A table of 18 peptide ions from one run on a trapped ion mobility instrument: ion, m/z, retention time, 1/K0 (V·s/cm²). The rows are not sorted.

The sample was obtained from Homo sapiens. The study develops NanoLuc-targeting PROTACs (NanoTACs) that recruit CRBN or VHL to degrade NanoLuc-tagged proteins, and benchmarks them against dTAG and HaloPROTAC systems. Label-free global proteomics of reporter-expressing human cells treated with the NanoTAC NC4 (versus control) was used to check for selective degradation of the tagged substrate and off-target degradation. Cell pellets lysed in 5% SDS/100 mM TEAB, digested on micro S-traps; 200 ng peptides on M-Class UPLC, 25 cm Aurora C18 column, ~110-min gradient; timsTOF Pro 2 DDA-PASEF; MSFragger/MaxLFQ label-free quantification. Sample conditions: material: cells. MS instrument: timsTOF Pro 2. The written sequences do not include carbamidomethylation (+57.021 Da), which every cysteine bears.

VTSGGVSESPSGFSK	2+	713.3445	44.0	0.944
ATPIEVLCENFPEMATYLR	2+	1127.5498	99.0	1.278
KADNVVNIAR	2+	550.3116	36.6	0.856
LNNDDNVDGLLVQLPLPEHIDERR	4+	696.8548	97.1	0.876
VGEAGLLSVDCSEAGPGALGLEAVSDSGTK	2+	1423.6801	98.7	1.420
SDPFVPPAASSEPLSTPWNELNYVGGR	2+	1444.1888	106.3	1.367
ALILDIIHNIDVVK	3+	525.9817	107.2	0.787
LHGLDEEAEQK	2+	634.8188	35.9	0.905
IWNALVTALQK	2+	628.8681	91.7	0.922
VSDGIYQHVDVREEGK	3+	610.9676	47.1	0.856
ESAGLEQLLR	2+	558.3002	104.0	0.853
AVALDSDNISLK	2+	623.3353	66.3	0.916
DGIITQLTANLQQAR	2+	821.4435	97.3	1.071
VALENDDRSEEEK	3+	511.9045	33.6	0.797
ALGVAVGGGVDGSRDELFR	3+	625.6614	78.0	0.872
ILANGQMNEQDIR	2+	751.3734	54.0	0.992
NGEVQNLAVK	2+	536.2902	41.4	0.847
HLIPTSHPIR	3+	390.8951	38.1	0.749